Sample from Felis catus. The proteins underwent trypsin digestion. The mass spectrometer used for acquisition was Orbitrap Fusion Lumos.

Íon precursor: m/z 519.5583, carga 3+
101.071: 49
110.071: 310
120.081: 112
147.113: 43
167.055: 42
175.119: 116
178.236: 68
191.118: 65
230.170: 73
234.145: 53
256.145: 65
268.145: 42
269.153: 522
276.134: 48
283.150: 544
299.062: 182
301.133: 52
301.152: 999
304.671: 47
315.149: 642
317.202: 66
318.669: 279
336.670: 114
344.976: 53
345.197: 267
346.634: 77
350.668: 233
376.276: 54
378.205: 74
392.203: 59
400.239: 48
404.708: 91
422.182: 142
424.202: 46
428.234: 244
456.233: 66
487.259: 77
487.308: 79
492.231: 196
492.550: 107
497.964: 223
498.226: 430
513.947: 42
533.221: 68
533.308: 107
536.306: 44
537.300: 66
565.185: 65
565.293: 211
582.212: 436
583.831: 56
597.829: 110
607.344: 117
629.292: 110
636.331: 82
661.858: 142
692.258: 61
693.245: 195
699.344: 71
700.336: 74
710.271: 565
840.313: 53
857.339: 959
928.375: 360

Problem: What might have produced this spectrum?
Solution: (tmt)-DM(ox)HAFQC(cam)SC(cam)R
Certainty: very strong, 99%
Could also be: nothing close

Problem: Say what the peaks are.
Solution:
| m/z | ion |
|---|---|
| 175.12 | y(1) +R |
| 422.18 | y(3) +SC(cam) |
| 582.21 | y(4) +C(cam) |
| 710.27 | y(5) +Q |
| 857.34 | y(6) +F |
| 928.38 | y(7) +A |
| 533.22 | y(8)^2 +H |
| 345.20 | b(1) +(tmt)-D |
| 492.23 | b(2) +M(ox) |
| 629.29 | b(3) +H |
| 315.15 | b(3)^2 |
| 350.67 | b(4)^2 +A |
| 424.20 | b(5)^2 +F |
| 565.19 | y(4)-NH3 |
| 692.26 | y(5)-H2O |
| 693.25 | y(5)-NH3 |
| 346.63 | y(5)-H2O^2 |
| 840.31 | y(6)-NH3 |
| 428.23 | b(2)-CH4SO |
| 565.29 | b(3)-CH4SO |
| 636.33 | b(4)-CH4SO |
| 317.20 | a(1) |
| 498.23 | p-CH4SO^3 |
| 276.13 | internal-FQ |
| 101.07 | immonium Q |
| 110.07 | immonium H |
| 120.08 | immonium F |
| 230.17 | intact tag |

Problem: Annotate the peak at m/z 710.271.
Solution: m/z 710.271: y(5), the last 5 residues (QCSCR), charge 1+.

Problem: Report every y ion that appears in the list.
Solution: y1, y3, y4, y5, y6, y7 and y8.